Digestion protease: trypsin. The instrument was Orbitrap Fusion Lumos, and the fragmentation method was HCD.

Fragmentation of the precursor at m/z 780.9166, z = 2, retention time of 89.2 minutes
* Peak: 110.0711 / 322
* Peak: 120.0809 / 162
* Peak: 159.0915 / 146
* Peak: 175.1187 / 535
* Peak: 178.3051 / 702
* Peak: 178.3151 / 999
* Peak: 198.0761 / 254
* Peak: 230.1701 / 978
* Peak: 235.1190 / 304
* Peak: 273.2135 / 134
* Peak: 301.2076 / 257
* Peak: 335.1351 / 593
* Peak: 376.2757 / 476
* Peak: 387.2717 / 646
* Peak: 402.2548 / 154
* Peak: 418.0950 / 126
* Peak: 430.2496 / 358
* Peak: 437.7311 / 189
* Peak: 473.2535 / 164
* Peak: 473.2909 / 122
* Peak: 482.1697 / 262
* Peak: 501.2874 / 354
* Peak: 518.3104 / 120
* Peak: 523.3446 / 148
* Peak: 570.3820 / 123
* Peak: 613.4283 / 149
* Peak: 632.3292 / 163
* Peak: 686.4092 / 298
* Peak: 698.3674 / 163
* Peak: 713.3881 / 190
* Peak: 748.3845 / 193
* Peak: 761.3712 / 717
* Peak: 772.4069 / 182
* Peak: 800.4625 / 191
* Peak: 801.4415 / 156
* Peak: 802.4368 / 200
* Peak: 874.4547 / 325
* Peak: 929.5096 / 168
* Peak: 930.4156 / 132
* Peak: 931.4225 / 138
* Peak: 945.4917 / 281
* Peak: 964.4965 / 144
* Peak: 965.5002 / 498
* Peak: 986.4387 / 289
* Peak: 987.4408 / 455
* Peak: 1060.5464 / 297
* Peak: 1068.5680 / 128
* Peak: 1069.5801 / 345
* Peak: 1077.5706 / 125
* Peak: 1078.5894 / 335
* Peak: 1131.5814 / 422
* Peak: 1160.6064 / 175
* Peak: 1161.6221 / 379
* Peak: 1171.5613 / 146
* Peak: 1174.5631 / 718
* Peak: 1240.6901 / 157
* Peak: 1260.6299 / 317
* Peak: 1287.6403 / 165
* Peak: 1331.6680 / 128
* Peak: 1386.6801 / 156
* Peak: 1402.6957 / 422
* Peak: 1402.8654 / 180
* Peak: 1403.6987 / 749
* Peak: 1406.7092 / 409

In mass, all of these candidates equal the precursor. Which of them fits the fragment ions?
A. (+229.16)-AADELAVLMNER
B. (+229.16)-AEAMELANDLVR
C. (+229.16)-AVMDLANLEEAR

B
b and y ion matches: 3 for A, 16 for B and 3 for C.

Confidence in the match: almost certain, 99%
Matched peaks:
175.1187: y1
230.1701: intact tag
273.2135: a1
301.2076: b1
387.2717: y3
402.2548: a2
430.2496: b2
473.2909: a3
501.2874: b3
632.3292: b4
761.3712: b5
772.4069: parent-17^2
800.4625: y7
874.4547: b6
929.5096: y8
945.4917: b7
1060.5464: y9
1131.5814: y10
1174.5631: b9
1260.6299: y11
1287.6403: b10